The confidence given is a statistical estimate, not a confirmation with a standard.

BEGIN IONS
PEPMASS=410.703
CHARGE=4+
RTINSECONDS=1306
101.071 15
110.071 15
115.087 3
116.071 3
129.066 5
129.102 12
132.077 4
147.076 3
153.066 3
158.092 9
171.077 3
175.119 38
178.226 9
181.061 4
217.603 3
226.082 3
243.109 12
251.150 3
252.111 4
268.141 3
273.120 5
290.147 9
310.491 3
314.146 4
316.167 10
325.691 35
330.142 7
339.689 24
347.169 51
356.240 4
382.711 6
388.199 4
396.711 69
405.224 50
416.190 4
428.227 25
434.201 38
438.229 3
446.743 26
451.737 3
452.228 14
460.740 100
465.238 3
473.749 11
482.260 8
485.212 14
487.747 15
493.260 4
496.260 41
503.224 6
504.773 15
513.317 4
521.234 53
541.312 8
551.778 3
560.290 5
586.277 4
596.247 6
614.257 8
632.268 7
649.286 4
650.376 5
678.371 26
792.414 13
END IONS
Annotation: Q immonium 101.071, H immonium 110.071, a2 129.102, y1-NH3 158.092, y1 175.119, y4++ 217.603, internal NQ 243.109, internal LH 251.150, internal HN 252.111, y2-NH3 273.120, y2 290.147, internal NQA 314.146, y3-NH3 330.142, b6++ 339.689, y3 347.169, b7-NH3++ 388.199, b7++ 396.711, y4-H2O 416.190, b4 428.227, y4 434.201, b8-H2O++ 451.737, b8-NH3++ 452.228, b8++ 460.740, b9-NH3++ 487.747, b9++ 496.260, y5-H2O 503.224, a5 513.317, y5 521.234, b5 541.312, b10-NH3++ 551.778, b10++ 560.290, y6-NH3 632.268, y6 649.286, a6 650.376, b6 678.371, b7 792.414
Proposed sequence: GVRDLHNQAQSSGDR, very high
Modifications: none
Formula: C64H106N26O25
Share of listed intensity explained: 72%
Backbone bonds with an ion: 11 of 14
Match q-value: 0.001
Precursor neutral mass: 1638.783 Da

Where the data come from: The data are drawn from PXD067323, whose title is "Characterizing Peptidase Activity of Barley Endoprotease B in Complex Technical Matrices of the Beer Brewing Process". Species listed for the study: Hordeum vulgare subsp. vulgare and Komagataella phaffii. The analysis was done without digesting the sample with a protease. The spectra come from Orbitrap Fusion Lumos, and fragmentation was by HCD.